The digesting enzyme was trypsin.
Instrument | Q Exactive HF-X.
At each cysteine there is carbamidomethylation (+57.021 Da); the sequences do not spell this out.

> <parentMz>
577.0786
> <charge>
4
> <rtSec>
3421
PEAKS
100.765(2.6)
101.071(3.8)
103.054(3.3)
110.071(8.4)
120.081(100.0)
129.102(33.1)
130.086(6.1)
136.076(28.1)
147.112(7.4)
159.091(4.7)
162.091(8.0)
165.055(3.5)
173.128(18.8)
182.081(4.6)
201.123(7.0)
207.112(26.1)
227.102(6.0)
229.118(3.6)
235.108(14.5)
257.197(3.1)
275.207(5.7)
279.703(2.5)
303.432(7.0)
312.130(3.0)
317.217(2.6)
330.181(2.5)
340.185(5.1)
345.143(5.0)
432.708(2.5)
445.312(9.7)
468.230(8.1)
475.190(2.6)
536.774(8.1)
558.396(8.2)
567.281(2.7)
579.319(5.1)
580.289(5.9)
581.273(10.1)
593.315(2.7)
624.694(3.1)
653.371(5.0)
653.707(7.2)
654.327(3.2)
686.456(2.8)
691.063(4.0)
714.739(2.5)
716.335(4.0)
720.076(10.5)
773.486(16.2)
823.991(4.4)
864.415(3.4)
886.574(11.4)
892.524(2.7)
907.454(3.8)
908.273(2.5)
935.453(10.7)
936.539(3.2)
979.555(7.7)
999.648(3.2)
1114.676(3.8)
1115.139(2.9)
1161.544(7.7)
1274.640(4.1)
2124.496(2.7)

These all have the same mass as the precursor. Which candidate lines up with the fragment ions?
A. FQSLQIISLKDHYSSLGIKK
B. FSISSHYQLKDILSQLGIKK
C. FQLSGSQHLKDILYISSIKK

Result: B, FSISSHYQLKDILSQLGIKK.

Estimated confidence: almost certain
Interpreted peaks:
120.081: immonium F
129.102: y_1-H2O
136.076: immonium Y
207.112: a_2
173.128: int. SI-CO
773.486: y_7
235.108: b_2
886.574: y_8
720.076: y_19³⁺
445.312: y_4
110.071: immonium H
558.396: y_5
979.555: y_17²⁺
147.112: y_1
653.707: y_17³⁺ M+1
201.123: int. SI
130.086: y_1-NH3
275.207: y_2
653.371: y_17³⁺
823.991: y_14²⁺
691.063: y_18³⁺
101.071: immonium Q
1114.676: y_10
229.118: int. DI
999.648: y_9
257.197: y_2-H2O
312.130: int. SSH
686.456: y_6
892.524: y_15²⁺
475.190: int. SSHY
330.181: b_3-H2O
279.703: y_5²⁺